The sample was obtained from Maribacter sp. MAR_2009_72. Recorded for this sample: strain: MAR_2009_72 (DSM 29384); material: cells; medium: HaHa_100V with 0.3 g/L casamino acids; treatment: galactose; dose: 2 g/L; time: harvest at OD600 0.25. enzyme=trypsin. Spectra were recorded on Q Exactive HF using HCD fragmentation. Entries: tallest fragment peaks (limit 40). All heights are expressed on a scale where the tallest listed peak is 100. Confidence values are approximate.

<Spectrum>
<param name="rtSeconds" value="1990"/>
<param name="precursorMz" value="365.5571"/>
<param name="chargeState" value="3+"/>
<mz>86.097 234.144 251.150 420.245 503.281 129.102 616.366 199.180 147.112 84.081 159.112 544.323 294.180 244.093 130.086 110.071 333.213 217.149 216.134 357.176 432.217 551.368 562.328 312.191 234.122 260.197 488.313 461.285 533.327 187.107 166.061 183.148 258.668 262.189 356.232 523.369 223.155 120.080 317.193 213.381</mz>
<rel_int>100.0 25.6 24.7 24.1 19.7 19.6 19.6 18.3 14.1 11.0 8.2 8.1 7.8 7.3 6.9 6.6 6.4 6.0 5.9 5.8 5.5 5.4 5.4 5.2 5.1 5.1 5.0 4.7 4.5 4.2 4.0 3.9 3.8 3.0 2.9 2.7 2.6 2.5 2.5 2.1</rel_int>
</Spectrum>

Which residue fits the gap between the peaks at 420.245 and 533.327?
The match is leucine or isoleucine (L/I): gap 113.082, residue mass 113.084.

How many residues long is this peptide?
10 residues in total.

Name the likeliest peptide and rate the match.
LHPLTLSVSK
How sure: 0.99

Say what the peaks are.
84.08 -> imm. K-NH3; 86.10 -> imm. L/I; 110.07 -> imm. H; 129.10 -> y1-H2O; 130.09 -> y1-NH3; 147.11 -> y1; 159.11 -> int. SV-CO; 187.11 -> int. SV; 216.13 -> y2-H2O; 223.16 -> a2; 234.14 -> y2; 251.15 -> b2; 294.18 -> int. PLT-H2O; 312.19 -> int. PLT; 333.21 -> y3; 420.25 -> y4; 461.29 -> b4; 533.33 -> y5; 544.32 -> b5-H2O; 562.33 -> b5; 616.37 -> y6-H2O